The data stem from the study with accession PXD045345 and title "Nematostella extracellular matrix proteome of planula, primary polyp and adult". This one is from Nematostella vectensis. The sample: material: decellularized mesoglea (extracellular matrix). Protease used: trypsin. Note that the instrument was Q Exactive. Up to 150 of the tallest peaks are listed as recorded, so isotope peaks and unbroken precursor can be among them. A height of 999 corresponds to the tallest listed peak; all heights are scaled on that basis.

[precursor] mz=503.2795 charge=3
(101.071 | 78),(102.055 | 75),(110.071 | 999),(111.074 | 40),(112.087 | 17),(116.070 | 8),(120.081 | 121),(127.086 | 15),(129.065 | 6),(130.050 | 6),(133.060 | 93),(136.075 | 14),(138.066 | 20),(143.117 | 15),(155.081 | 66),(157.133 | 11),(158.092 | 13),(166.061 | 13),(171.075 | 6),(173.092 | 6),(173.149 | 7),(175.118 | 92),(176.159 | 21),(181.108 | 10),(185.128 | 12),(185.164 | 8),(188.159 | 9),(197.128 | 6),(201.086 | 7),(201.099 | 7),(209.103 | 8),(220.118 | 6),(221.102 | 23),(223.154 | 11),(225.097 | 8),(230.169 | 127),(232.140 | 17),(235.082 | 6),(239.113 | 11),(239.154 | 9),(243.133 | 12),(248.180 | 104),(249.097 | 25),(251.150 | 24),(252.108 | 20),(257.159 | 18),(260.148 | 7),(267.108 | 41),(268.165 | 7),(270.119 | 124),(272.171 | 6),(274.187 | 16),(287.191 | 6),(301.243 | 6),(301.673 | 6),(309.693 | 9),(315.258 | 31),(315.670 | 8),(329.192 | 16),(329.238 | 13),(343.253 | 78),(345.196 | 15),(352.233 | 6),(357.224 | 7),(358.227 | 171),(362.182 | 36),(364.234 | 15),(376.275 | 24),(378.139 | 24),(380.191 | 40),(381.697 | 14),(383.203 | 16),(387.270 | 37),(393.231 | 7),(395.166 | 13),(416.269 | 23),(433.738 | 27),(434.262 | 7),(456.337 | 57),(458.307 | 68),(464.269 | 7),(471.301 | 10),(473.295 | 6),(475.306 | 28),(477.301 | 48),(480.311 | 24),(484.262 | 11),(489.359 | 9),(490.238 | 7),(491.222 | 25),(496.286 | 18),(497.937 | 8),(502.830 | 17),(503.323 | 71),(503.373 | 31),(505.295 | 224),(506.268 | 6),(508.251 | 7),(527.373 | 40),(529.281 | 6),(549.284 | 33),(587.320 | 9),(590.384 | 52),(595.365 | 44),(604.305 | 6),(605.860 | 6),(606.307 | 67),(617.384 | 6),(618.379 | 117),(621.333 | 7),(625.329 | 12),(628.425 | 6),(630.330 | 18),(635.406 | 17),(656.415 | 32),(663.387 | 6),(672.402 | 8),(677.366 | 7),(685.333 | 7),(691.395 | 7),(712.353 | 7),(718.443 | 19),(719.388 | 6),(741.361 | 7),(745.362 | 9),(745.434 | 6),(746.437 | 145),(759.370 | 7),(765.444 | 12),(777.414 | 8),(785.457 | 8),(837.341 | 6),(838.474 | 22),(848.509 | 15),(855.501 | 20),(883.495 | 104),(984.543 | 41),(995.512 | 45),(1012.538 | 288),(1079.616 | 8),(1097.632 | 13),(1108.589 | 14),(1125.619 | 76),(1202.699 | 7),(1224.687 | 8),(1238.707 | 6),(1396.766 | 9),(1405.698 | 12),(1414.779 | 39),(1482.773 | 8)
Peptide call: [TMT6plex]-QFIQHELIHN
Assignment confidence: 99%
Close rivals: none in contention
PTMs: a TMT 6/10/11-plex tag on the N-terminus
Chemical formula: C66[13C]4H107N18[15N]O18
Monoisotopic mass: 1506.8146 Da
Precursor error: +1.4 ppm
Explained intensity: 64%
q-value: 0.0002
Observed mass: 1506.817 Da
Residues whose order the peaks leave open: none
Peak identities:
m/z 101.071: immonium Q
m/z 102.055: immonium E
m/z 110.071: immonium H
m/z 111.074: immonium H M+1
m/z 120.081: immonium F
m/z 133.060: y1
m/z 223.154: internal IH-CO
m/z 230.169: intact tag
m/z 239.113: internal HE-CO
m/z 243.133: internal EL
m/z 249.097: internal HE-H2O
m/z 251.150: internal IH
m/z 252.108: y2-H2O
m/z 267.108: internal HE
m/z 270.119: y2
m/z 358.227: b1
m/z 362.182: internal HEL-H2O
m/z 364.234: internal LIH
m/z 380.191: internal HEL
m/z 381.697: y6^2+
m/z 383.203: y3
m/z 395.166: internal QHE
m/z 433.738: b5-NH3^2+
m/z 477.301: a2
m/z 496.286: y4
m/z 505.295: b2
m/z 508.251: internal IQHE
m/z 590.384: a3
m/z 618.379: b3
m/z 625.329: y5
m/z 718.443: a4
m/z 745.362: y6-NH3
m/z 746.437: b4
m/z 855.501: a5
m/z 883.495: b5
m/z 984.543: a6
m/z 995.512: b6-NH3
m/z 1012.538: b6
m/z 1097.632: a7
m/z 1108.589: b7-NH3
m/z 1125.619: b7
m/z 1238.707: b8